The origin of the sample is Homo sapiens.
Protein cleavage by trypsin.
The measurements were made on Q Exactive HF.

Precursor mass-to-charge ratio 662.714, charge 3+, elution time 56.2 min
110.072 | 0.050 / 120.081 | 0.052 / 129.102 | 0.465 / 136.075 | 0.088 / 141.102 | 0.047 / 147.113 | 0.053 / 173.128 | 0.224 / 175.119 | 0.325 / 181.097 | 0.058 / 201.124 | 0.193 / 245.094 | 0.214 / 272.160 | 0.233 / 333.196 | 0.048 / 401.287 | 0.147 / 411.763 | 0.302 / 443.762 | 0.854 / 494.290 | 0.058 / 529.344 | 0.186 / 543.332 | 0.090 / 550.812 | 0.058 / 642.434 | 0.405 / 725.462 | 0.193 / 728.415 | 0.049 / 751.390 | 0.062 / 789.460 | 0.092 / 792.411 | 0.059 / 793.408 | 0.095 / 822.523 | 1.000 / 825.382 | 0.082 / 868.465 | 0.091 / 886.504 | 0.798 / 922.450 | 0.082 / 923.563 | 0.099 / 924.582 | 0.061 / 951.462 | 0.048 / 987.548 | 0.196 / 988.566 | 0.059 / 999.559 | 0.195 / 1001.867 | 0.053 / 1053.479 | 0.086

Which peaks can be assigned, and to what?
175.119,y1+
401.287,y3+
529.344,y4+
642.434,y5+
789.460,y6+
886.504,y7+
443.762,y7++
987.548,y8+
494.290,y8++
543.332,b5+
728.415,b8+
999.559,b11+
550.812,b12++
725.462,y6-CH4SO+
822.523,y7-CH4SO+
411.763,y7-CH4SO++
923.563,y8-CH4SO+
141.102,b3-H2O++
868.465,b10-H2O+
245.094,int. PM[Oxidation]
272.160,int. TGI

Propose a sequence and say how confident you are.
KLGMIAGGTGITPM[Oxidation]LQLIR - secure

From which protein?
NADH-cytochrome b5 reductase 1 (CYB5R1, Q9UHQ9), residues 178 to 196.

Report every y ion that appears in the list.
y1, y3, y4, y5, y6, y7 and y8.

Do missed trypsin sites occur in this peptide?
Yes, 1; the enzyme did not cut after K1.

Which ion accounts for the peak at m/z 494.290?
You are looking at y8++ at m/z 494.290, which corresponds to the last 8 residues (TPMLQLIR), charge 2+.